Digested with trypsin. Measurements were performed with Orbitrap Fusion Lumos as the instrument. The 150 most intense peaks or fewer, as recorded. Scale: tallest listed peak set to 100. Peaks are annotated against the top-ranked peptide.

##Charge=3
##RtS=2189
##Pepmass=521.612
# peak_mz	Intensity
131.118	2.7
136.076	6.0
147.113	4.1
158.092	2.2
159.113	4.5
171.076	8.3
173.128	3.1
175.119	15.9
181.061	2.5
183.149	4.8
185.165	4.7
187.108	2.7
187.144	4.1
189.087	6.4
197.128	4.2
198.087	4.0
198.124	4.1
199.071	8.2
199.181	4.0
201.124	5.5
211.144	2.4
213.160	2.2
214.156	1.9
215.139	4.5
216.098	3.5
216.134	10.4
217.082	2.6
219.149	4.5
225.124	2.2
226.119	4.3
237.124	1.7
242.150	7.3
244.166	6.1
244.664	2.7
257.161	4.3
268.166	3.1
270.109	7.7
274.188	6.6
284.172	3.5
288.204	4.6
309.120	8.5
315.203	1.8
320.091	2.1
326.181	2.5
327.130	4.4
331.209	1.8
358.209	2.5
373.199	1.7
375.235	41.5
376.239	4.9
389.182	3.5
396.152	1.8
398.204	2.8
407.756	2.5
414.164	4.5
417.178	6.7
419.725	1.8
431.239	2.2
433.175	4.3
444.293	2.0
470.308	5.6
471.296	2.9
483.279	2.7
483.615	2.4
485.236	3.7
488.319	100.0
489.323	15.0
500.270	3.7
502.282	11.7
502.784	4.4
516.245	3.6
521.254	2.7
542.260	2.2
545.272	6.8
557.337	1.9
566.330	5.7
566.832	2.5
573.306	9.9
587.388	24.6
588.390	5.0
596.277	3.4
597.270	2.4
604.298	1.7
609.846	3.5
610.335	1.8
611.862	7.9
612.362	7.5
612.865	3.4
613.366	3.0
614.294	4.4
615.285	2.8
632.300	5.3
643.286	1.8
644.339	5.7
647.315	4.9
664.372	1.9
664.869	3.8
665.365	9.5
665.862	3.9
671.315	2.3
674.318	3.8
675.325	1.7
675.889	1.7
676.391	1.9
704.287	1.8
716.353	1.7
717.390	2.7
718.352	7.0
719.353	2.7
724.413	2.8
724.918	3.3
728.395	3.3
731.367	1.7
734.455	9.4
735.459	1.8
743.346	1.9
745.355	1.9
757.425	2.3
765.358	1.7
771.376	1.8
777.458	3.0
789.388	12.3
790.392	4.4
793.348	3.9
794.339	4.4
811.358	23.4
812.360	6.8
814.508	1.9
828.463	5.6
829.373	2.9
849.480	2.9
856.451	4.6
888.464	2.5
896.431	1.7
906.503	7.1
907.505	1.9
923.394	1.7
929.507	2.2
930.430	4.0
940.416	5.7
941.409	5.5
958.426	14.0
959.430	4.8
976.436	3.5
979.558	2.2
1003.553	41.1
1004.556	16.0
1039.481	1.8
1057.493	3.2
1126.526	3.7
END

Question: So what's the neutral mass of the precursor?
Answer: Multiplying (m/z − 1.00728) by 3 gives a neutral mass of 1561.814 Da.

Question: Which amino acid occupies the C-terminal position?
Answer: R, that is, arginine.

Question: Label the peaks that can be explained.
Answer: 158.092 (y1-17), 173.128 (internal TV-28), 175.119 (y1), 185.165 (internal VL-28), 187.144 (internal LT-28), 189.087 (a2), 197.128 (internal LT-18), 198.087 (internal SQ-18), 198.124 (internal SK-18), 199.071 (b2-18), 201.124 (internal TV), 213.160 (internal VL), 215.139 (internal LT), 216.098 (internal SQ), 216.134 (internal SK), 217.082 (b2), 244.664 (y4(2+)), 257.161 (y2-17), 270.109 (internal PGD), 274.188 (y2), 327.130 (b3-18), 358.209 (y3-17), 375.235 (y3), 376.239 (y3 M+1), 398.204 (internal KPGD), 414.164 (b4-18), 417.178 (internal PGDF), 470.308 (y4-18), 471.296 (y4-17), 488.319 (y4), 489.323 (y4 M+1), 502.282 (y9(2+)), 502.784 (y9(2+) M+1), 516.245 (internal PGDFV), 542.260 (b5-18), 566.330 (y10(2+)), 566.832 (y10(2+) M+1), 587.388 (y5), 588.390 (y5 M+1), 609.846 (y11(2+)), 664.869 (y12-18(2+)), 665.365 (y12-17(2+)), 665.862 (y12-17(2+) M+1), 717.390 (y13(2+)), 734.455 (y6), 735.459 (y6 M+1), 811.358 (b8-18), 812.360 (b8-18 M+1), 829.373 (b8), 849.480 (y7), 906.503 (y8), 907.505 (y8 M+1), 958.426 (b9-18), 959.430 (b9-18 M+1), 976.436 (b9), 1003.553 (y9), 1004.556 (y9 M+1), 1057.493 (b10-18)

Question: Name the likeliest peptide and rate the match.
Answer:
* ESQSKPGDFVLTVR, probability 99%

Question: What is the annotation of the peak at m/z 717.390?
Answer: The ion y13(2+) accounts for m/z 717.390: the last 13 residues (SQSKPGDFVLTVR), charge 2+.